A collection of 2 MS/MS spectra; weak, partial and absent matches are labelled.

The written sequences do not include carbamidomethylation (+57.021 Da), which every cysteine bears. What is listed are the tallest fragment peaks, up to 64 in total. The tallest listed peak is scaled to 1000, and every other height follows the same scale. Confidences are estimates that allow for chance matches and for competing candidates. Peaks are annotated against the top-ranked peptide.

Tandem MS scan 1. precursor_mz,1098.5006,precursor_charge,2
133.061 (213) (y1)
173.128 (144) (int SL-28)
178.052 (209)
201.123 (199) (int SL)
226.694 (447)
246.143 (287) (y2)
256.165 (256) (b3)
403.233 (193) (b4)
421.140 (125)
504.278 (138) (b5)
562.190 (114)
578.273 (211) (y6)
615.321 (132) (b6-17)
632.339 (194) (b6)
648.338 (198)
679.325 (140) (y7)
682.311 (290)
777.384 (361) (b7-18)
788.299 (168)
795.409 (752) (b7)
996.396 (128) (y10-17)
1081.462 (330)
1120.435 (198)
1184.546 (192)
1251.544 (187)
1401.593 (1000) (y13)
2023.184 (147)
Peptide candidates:
1. AIAFTQYPQYSCSTTGSSLN	90%

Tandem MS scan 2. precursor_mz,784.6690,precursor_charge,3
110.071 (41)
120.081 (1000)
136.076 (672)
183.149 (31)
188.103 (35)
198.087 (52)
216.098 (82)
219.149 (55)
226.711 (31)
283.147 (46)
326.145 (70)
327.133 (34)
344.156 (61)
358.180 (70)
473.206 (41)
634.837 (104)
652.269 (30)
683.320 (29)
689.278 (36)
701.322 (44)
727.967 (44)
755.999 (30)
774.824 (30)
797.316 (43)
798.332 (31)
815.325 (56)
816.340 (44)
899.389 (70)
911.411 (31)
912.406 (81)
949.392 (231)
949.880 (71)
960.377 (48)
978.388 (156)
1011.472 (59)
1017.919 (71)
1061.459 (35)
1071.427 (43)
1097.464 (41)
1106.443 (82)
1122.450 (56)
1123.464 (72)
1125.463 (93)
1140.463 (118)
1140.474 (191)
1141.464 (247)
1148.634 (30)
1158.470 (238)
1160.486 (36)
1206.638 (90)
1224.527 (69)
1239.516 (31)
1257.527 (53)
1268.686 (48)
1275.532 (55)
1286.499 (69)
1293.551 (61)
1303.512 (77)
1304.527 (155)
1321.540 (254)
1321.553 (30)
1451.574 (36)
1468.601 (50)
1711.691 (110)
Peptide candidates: unknown

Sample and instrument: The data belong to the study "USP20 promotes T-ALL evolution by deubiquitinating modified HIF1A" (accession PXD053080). Species sampled: Homo sapiens. The enzyme used for digestion was trypsin. The data come from Orbitrap Exploris 480. Note that fragments of known charge are reported as if singly charged.